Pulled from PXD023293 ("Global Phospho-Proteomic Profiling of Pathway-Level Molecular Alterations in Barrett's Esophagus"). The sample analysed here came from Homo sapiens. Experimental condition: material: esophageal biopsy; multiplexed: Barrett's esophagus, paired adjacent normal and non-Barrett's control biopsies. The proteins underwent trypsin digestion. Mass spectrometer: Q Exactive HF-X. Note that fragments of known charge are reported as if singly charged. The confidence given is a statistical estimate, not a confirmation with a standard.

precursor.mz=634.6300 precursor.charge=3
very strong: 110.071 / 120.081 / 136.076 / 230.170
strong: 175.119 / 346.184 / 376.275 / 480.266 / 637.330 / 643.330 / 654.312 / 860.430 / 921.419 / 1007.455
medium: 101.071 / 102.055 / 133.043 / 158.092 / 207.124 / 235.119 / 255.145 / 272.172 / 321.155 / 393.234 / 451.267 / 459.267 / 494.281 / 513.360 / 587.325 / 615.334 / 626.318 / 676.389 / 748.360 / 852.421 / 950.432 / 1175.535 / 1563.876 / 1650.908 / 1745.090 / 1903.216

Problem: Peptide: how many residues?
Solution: Its length is 13 residues.

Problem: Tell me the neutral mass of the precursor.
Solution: It comes to 1900.868 Da, via (m/z − 1.00728) × 3.

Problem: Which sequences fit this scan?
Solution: (tmt)-YSYYDESQGEIYR (almost certain)

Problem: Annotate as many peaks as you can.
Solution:
101.071	immonium Q
102.055	immonium E
136.076	immonium Y
158.092	y1-NH3
175.119	y1
230.170	intact tag
321.155	y2-NH3
393.234	b1
451.267	y3
480.266	b2
615.334	a3
637.330	y5
643.330	b3
748.360	y6-NH3
852.421	y7
921.419	b5

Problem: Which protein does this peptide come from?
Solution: Protein MEMO1 (MEMO1, Q9Y316), residues 199 to 211.

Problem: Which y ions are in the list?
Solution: y1, y3, y5 and y7.

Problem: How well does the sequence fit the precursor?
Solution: Using the theoretical m/z of 634.6300, one obtains an error of 0.0 ppm.

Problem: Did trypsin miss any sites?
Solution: No, none.